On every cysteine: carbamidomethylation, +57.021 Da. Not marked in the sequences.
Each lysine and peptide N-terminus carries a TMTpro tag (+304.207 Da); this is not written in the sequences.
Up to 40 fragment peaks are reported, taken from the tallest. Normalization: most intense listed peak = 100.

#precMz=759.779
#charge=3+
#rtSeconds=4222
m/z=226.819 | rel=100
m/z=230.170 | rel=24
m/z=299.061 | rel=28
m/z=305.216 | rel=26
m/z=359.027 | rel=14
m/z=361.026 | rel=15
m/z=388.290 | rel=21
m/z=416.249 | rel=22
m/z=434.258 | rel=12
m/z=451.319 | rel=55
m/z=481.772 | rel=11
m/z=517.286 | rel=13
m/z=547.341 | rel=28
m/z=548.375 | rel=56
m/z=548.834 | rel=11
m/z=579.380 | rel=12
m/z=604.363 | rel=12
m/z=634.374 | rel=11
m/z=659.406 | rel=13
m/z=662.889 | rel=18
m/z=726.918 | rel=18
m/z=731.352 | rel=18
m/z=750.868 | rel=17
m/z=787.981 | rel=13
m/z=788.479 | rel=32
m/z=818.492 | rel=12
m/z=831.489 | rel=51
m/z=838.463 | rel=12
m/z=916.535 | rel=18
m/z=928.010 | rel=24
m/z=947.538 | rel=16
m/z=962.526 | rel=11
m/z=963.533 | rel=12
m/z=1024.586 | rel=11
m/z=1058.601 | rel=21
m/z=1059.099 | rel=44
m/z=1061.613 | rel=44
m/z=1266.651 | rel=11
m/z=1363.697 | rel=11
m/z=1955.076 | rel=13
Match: EISLAEFGDKQK
Confidence: 99%
Mods: only the fixed ones | Share of listed intensity explained: 20% | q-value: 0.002 | From protein: histidine kinase (Bd0216, Q6MR81) | Protein positions: 156-167 | Species: Bdellovibrio bacteriovorus | Residues the ladder does not order: L4-A5, F7-D9
Annotated peaks: 305.216: whole tag, 434.258: b1+, 451.319: y1+, 547.341: b2+, 579.380: y2+, 634.374: b3+, 818.492: b5+, 947.538: b6+, 1266.651: b9+

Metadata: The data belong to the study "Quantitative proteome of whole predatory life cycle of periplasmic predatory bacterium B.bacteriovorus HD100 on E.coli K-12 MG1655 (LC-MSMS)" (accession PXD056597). Origin (species): Bdellovibrio bacteriovorus HD100. Experimental condition: strain: HD100 and K-12 MG1655; material: cell pellet; genotype: wild type; medium: Ca/HEPES buffer. For digestion, trypsin was used. MS used: Orbitrap Fusion Lumos.